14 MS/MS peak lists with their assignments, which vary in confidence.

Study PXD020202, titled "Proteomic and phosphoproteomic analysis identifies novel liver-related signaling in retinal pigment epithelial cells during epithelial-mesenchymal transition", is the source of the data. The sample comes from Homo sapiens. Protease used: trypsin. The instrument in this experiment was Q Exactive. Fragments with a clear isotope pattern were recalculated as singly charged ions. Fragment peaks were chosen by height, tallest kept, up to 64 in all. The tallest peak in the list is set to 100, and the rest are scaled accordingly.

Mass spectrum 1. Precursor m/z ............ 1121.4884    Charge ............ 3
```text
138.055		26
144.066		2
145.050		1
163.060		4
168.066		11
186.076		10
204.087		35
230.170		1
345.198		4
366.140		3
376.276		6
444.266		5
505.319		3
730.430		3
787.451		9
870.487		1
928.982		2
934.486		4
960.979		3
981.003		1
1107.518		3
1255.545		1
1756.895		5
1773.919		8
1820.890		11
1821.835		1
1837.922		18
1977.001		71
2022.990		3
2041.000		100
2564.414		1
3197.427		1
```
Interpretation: [+229.1629]-DVNC[+57.0215]SVM[+15.9949]GPQEK[+229.1629], glycosylated (about 1525 Da of glycan, composition uncertain) - high, 90%
Measured neutral mass: 3361.443 Da
What each peak is:
mz,ion
2041.000,Y1
204.087,HexNAc
138.055,HexNAc fragment
1837.922,Y0
168.066,HexNAc-2H2O
186.076,HexNAc-H2O
787.451,y5
376.276,y1
444.266,b2
345.198,b1
934.486,y6
366.140,HexHexNAc
505.319,y2
730.430,y4
144.066,HexNAc fragment
230.170,intact tag
870.487,y6-CH4SO

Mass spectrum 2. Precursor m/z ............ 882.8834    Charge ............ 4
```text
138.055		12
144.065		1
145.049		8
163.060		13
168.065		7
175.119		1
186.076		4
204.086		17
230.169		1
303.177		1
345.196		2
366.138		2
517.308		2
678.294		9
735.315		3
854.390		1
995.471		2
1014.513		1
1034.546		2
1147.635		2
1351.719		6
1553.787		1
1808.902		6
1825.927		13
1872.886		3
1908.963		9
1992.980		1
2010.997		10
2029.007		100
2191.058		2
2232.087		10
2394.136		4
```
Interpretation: [+229.1629]-DMSDGFISN[+1702.5813]LTIQR - high, 90%
Chemical formula: C139[13C]4H235N22[15N]O76S; Backbone bonds with an ion: 7 of 13; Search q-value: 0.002; Measured neutral mass: 3527.504 Da
What each peak is:
mz,ion
2029.007,Y1
204.086,HexNAc
1825.927,Y0
138.055,HexNAc fragment
2232.087,Y2
678.294,b4
168.065,HexNAc-2H2O
2394.136,Y3
186.076,HexNAc-H2O
735.315,b5
345.196,b1
995.471,b7
517.308,y4
366.138,HexHexNAc
175.119,y1
230.169,intact tag
303.177,y2
144.065,HexNAc fragment

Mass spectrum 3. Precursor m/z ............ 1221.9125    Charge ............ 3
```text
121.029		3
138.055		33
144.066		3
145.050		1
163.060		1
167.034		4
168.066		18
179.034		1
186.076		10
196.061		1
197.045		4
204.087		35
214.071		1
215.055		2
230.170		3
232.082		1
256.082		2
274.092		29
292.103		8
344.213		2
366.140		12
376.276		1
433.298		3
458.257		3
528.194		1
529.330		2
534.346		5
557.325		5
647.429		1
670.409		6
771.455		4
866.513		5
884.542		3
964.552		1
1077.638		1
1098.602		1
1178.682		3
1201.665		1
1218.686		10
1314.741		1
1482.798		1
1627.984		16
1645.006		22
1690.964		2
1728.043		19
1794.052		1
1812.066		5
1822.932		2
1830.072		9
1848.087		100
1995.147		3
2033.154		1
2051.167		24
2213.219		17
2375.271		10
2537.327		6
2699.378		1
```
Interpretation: [+229.1629]-NNVITLNITGK[+229.1629] plus an N-glycan near 2019 Da; its composition is open - high, 90%
Measured neutral mass: 3662.716 Da
What each peak is:
mz,ion
1848.087,Y1
204.087,HexNAc
138.055,HexNAc fragment
274.092,NeuAc-H2O
2051.167,Y2
1645.006,Y0
168.066,HexNAc-2H2O
2213.219,Y3
366.140,HexHexNAc
2375.271,Y4
186.076,HexNAc-H2O
292.103,NeuAc
670.409,b4
2537.327,Y5
557.325,b3
534.346,y3
771.455,b5
433.298,y2
884.542,b6
230.170,intact tag
144.066,HexNAc fragment
458.257,b2
529.330,a3
344.213,b1
647.429,y4
376.276,y1
528.194,Hex2HexNAc

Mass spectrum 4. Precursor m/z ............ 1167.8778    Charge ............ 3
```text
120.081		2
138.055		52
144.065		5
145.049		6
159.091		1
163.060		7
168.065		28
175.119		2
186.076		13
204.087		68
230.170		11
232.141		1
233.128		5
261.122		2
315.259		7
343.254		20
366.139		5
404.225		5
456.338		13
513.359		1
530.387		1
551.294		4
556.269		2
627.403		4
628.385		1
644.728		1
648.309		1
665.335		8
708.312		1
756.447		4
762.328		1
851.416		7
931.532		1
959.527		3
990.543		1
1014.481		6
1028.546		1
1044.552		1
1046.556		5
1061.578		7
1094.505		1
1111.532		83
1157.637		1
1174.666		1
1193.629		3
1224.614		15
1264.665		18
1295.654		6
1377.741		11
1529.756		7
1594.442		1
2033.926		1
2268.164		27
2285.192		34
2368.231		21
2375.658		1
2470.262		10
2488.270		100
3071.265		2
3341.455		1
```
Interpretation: [+229.1629]-LIGN[+1216.4229]ESFALPYWNFATGR - high, 90%
Chemical formula: C151[13C]4H234N27[15N]O63; Backbone bonds with an ion: 15 of 17; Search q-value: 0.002; Measured neutral mass: 3500.612 Da
What each peak is:
mz,ion
2488.270,Y1
1111.532,y9
204.087,HexNAc
138.055,HexNAc fragment
2285.192,Y0
168.065,HexNAc-2H2O
343.254,b1
1224.614,y10
456.338,b2
186.076,HexNAc-H2O
230.170,intact tag
665.335,y6
1061.578,b8
315.259,a1
1529.756,y13
851.416,y7
1295.654,y11
1014.481,y8
404.225,y4
366.139,HexHexNAc
144.065,HexNAc fragment
233.128,int PY-CO
756.447,b5
627.403,b4
551.294,y5
175.119,y1
261.122,int PY
120.081,immonium F
556.269,y9^2
1174.666,b9
1094.505,y9-NH3
1044.552,b8-NH3
990.543,b7
1157.637,b9-NH3
513.359,b3
648.309,y6-NH3
708.312,int PYWNF
159.091,immonium W
232.141,y2

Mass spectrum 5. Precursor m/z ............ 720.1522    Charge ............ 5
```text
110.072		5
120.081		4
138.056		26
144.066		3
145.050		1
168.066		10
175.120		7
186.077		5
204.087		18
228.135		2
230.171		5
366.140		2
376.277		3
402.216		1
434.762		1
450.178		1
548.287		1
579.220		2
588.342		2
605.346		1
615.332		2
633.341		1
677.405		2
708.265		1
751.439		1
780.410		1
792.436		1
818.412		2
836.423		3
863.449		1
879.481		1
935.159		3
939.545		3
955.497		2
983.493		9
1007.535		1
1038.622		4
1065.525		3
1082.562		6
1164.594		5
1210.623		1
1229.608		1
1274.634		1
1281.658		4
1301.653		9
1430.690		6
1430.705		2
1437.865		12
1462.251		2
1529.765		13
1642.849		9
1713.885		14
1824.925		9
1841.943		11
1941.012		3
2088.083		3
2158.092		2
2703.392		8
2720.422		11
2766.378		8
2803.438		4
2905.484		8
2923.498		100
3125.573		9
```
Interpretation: [+229.1629]-TNSTFVQALVEHVK[+229.1629]EEC[+57.0215]DR, glycosylated (about 876 Da of glycan, composition uncertain) - high, 90%
Measured neutral mass: 3595.725 Da
What each peak is:
mz,ion
2923.498,Y1
138.056,HexNAc fragment
204.087,HexNAc
1713.885,y12
1529.765,y10
1841.943,y13
2720.422,Y0
168.066,HexNAc-2H2O
1301.653,y8
1642.849,y11
1824.925,y13-NH3
175.120,y1
1430.690,y9
1164.594,y7
186.077,HexNAc-H2O
110.072,immonium H
230.171,intact tag
120.081,immonium F
144.066,HexNAc fragment
1941.012,y14
2088.083,y15
1065.525,y6
579.220,y4
228.135,int VQ
1462.251,Y1^2
366.140,HexHexNAc
615.332,b4-H2O
548.287,y11^3
450.178,y3
879.481,b6
708.265,y5
605.346,a4
633.341,b4
780.410,b5
1007.535,b7

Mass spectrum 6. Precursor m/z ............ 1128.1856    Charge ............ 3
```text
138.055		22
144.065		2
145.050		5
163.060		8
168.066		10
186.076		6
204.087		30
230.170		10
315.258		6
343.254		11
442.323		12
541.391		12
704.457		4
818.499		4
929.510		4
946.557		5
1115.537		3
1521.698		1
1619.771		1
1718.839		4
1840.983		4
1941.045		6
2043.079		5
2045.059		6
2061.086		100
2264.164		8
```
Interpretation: [+229.1629]-IVVYNQPYINYSR, glycosylated (about 1525 Da of glycan, composition uncertain) - high, 90%
Measured neutral mass: 3381.535 Da
What each peak is:
mz,ion
2061.086,Y1
204.087,HexNAc
138.055,HexNAc fragment
541.391,b3
442.323,b2
343.254,b1
230.170,intact tag
168.066,HexNAc-2H2O
2264.164,Y2
315.258,a1
186.076,HexNAc-H2O
946.557,b6
704.457,b4
929.510,Y0^2
818.499,b5
144.065,HexNAc fragment

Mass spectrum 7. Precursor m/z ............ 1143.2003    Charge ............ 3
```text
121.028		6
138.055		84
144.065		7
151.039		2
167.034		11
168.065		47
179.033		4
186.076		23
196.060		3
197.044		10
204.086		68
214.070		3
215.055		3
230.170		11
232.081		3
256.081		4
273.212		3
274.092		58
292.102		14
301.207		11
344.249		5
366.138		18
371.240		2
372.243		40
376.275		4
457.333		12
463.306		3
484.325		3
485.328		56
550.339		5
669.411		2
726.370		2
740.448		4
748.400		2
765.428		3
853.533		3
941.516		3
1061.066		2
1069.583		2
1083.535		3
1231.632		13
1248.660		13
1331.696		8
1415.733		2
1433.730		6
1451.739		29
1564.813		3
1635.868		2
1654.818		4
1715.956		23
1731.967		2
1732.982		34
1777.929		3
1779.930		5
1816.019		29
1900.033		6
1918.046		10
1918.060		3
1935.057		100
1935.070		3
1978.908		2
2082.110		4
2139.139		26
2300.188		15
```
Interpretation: [+229.1629]-AAIPSALDTN[+1694.6027]SSK[+229.1629] - high, 90%
Chemical formula: C134[13C]8H237N21[15N]2O72; Backbone bonds with an ion: 10 of 12; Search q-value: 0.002; Measured neutral mass: 3426.579 Da
What each peak is:
mz,ion
138.055,HexNAc fragment
204.086,HexNAc
274.092,NeuAc-H2O
485.328,b3
168.065,HexNAc-2H2O
372.243,b2
1732.982,Y0
2139.139,Y2
186.076,HexNAc-H2O
366.138,HexHexNAc
292.102,NeuAc
1248.660,y10
1231.632,y10-NH3
457.333,a3
301.207,b1
230.170,intact tag
144.065,HexNAc fragment
550.339,y3
344.249,a2
740.448,b6
376.275,y1
2082.110,Y1+Fuc
273.212,a1
853.533,b7
463.306,y2
765.428,y5
669.411,b5
748.400,y5-NH3

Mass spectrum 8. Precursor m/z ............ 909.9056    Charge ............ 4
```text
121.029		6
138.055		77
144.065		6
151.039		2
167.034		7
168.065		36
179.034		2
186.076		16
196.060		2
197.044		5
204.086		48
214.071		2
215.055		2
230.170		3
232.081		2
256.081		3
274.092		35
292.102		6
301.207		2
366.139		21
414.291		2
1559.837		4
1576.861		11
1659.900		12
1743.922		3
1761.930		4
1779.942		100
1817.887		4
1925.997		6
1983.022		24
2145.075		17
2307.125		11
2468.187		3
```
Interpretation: unidentified
Measured neutral mass: 3635.593 Da

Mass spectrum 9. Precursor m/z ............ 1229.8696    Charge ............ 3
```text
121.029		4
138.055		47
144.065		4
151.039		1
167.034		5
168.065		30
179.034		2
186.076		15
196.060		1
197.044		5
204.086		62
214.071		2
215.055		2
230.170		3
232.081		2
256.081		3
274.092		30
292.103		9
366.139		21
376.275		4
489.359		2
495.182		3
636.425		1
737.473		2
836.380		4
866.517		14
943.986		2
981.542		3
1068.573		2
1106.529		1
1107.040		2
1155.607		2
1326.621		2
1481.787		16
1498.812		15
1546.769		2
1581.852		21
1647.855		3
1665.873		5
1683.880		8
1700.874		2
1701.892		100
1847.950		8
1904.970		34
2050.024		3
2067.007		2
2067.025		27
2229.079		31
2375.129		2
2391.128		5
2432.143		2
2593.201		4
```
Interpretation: [+229.1629]-N[+2188.7775]SSDETFLK[+229.1629] - high, 90%
Chemical formula: C144[13C]8H245N19[15N]2O82; Backbone bonds with an ion: 8 of 8; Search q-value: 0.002; Measured neutral mass: 3686.587 Da
What each peak is:
mz,ion
1701.892,Y1
204.086,HexNAc
138.055,HexNAc fragment
1904.970,Y2
2229.079,Y4
168.065,HexNAc-2H2O
274.092,NeuAc-H2O
2067.025,Y3
366.139,HexHexNAc
1498.812,Y0
186.076,HexNAc-H2O
866.517,y5
292.103,NeuAc
1847.950,Y1+Fuc
2391.128,Y5
376.275,y1
144.065,HexNAc fragment
230.170,intact tag
981.542,y6
1155.607,y8
737.473,y4
1068.573,y7
489.359,y2
636.425,y3

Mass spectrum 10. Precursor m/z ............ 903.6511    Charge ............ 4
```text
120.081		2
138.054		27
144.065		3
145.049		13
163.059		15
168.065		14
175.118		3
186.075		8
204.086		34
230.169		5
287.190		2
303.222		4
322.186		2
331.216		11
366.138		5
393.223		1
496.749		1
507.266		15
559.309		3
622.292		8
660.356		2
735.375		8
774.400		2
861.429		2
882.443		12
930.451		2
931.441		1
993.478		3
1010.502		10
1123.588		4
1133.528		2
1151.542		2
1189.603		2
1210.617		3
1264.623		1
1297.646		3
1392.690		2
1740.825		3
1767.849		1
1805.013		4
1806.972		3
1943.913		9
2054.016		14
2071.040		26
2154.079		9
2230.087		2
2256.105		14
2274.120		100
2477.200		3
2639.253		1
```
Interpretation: [+229.1629]-TPMTN[+1540.5285]SSIQFLDNAFR - high, 90%
Chemical formula: C146[13C]4H240N25[15N]O73S; Backbone bonds with an ion: 14 of 15; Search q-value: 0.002; Measured neutral mass: 3610.575 Da
What each peak is:
mz,ion
2274.120,Y1
204.086,HexNAc
138.054,HexNAc fragment
2071.040,Y0
507.266,y4
168.065,HexNAc-2H2O
882.443,y7
331.216,b1
1010.502,y8
622.292,y5
735.375,y6
186.075,HexNAc-H2O
230.169,intact tag
366.138,HexHexNAc
303.222,a1
1123.588,y9
559.309,b3
2477.200,Y2
1740.825,y15
1210.617,y10
144.065,HexNAc fragment
175.118,y1
1297.646,y11
993.478,y8-NH3
660.356,b4
774.400,b5
1189.603,b9
120.081,immonium F
322.186,y2
930.451,b7-H2O
861.429,b6
496.749,y8-H2O^2
393.223,y3
931.441,b7-NH3
2639.253,Y3

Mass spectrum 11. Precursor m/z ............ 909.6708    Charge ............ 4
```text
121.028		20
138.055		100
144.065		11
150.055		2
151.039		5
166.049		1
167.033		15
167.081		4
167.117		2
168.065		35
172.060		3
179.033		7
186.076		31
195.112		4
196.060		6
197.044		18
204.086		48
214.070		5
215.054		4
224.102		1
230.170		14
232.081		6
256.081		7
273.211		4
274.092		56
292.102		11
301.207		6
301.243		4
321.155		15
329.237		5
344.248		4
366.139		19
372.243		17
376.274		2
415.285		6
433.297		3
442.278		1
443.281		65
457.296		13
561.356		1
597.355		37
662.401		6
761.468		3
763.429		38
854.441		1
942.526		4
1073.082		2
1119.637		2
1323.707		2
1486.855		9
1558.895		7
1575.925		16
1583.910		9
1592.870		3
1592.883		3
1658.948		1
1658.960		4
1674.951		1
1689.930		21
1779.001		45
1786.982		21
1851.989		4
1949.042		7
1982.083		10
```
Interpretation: [+229.1629]-VQPFNVTQGK[+229.1629] plus an N-glycan near 2060 Da; its composition is open - high, 90%
Measured neutral mass: 3634.654 Da
What each peak is:
mz,ion
138.055,HexNAc fragment
274.092,NeuAc-H2O
204.086,HexNAc
1779.001,Y1
168.065,HexNAc-2H2O
186.076,HexNAc-H2O
366.139,HexHexNAc
1575.925,Y0
230.170,intact tag
457.296,b2
292.102,NeuAc
144.065,HexNAc fragment
1982.083,Y2
415.285,y2-H2O
662.401,y4
329.237,b1
301.243,a1
761.468,y5
433.297,y2
376.274,y1
1119.637,y8
561.356,y3

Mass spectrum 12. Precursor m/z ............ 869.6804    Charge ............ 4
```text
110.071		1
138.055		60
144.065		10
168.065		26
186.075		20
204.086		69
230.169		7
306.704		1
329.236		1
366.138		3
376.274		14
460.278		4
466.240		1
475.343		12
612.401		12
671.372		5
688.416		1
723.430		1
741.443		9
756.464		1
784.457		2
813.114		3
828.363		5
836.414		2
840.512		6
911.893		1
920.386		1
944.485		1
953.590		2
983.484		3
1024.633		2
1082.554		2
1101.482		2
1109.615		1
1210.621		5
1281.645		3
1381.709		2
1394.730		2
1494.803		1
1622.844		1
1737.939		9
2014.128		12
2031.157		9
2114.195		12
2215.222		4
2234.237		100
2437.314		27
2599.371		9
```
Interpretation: [+229.1629]-TNSTFVQALVEHVK[+229.1629], glycosylated (about 1445 Da of glycan, composition uncertain) - high, 90%
Measured neutral mass: 3474.692 Da
What each peak is:
mz,ion
2234.237,Y1
204.086,HexNAc
138.055,HexNAc fragment
2437.314,Y2
168.065,HexNAc-2H2O
186.075,HexNAc-H2O
376.274,y1
612.401,y3
475.343,y2
144.065,HexNAc fragment
2031.157,Y0
2599.371,Y3
741.443,y4
230.169,intact tag
840.512,y5
813.114,Y2^3
366.138,HexHexNAc
953.590,y6
1024.633,y7
110.071,immonium H
723.430,y4-H2O
306.704,y3^2

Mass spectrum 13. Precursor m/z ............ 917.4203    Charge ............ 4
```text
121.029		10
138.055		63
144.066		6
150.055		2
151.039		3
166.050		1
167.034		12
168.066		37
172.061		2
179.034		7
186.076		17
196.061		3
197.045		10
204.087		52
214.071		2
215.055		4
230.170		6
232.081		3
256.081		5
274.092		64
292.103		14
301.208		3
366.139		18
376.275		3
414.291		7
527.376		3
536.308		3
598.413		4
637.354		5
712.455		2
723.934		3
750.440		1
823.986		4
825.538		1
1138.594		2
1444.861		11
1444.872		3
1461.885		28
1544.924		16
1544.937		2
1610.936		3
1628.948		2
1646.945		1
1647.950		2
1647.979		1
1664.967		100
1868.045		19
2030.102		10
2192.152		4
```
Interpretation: [+229.1629]-AIIAN[+2204.7724]LTC[+57.0215]K[+229.1629] - high, 90%
Chemical formula: C143[13C]8H254N20[15N]2O78S; Backbone bonds with an ion: 8 of 8; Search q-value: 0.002; Measured neutral mass: 3665.652 Da
What each peak is:
mz,ion
1664.967,Y1
274.092,NeuAc-H2O
138.055,HexNAc fragment
204.087,HexNAc
168.066,HexNAc-2H2O
1461.885,Y0
1868.045,Y2
366.139,HexHexNAc
186.076,HexNAc-H2O
292.103,NeuAc
2030.102,Y3
414.291,b2
144.066,HexNAc fragment
230.170,intact tag
637.354,y3
2192.152,Y4
598.413,b4
536.308,y2
301.208,b1
527.376,b3
376.275,y1
712.455,b5
825.538,b6
750.440,y4

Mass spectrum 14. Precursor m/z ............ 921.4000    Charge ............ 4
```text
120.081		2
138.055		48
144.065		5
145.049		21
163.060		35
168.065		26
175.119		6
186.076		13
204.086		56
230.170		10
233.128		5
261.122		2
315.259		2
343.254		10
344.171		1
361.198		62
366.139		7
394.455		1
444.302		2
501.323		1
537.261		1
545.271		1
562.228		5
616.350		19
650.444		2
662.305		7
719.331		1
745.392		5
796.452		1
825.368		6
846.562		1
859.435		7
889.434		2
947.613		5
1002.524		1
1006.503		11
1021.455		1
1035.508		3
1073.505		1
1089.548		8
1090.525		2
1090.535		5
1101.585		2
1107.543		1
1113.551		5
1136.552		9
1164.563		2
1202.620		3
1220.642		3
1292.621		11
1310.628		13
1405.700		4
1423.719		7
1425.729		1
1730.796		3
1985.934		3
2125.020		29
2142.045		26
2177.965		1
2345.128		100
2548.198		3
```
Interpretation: [+229.1629]-LTGDEN[+1540.5285]FTIPYWDWR - high, 90%
Chemical formula: C156[13C]4H237N24[15N]O73; Backbone bonds with an ion: 13 of 14; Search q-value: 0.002; Measured neutral mass: 3681.571 Da
What each peak is:
mz,ion
2345.128,Y1
361.198,y2
204.086,HexNAc
138.055,HexNAc fragment
168.065,HexNAc-2H2O
2142.045,Y0
616.350,b4
186.076,HexNAc-H2O
1006.503,b7
343.254,b1
230.170,intact tag
1136.552,y8
1089.548,b8-H2O
859.435,b6
662.305,y4
366.139,HexHexNAc
825.368,y5
175.119,y1
233.128,int PY-CO
144.065,HexNAc fragment
745.392,b5
562.228,int PYWD
1035.508,y7
1220.642,b9
2548.198,Y2
1202.620,b9-H2O
1090.525,b8-NH3
315.259,a1
120.081,immonium F
444.302,b2
261.122,int PY
501.323,b3
1107.543,b8
344.171,y2-NH3